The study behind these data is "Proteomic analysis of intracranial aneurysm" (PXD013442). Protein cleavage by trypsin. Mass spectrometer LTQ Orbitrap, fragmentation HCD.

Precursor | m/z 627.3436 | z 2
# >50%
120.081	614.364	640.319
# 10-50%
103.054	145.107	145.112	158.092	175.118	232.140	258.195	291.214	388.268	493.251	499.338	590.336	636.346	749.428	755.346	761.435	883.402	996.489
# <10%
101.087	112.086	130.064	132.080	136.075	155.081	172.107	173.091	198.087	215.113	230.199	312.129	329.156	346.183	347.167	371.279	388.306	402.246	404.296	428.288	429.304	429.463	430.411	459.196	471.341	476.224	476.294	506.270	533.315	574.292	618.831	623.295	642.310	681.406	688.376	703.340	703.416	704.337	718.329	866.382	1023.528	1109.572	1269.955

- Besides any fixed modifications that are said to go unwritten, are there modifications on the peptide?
  Yes, this peptide has an iTRAQ 4-plex tag on the N-terminus.

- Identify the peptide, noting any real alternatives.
  (itraq4)-LLQDFFNGR
Certainty: 0.99
Other contenders: none close

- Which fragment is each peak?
  175.118 → y1
232.140 → y2
346.183 → y3
493.251 → y4
640.319 → y5
755.346 → y6
883.402 → y7
996.489 → y8
258.195 → b1
371.279 → b2
499.338 → b3
614.364 → b4
761.435 → b5
158.092 → y1-NH3
215.113 → y2-NH3
329.156 → y3-NH3
476.224 → y4-NH3
623.295 → y5-NH3
866.382 → y7-NH3
230.199 → a1
471.341 → a3
618.831 → p-NH3²⁺
112.086 → R-NH3 immonium
120.081 → F immonium

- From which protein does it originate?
  Heat shock 70 kDa protein 1A (HSPA1A, P0DMV8), residues 349 to 357.

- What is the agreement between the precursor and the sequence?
  The theoretical m/z is 627.3416, which gives an error of +3.2 ppm.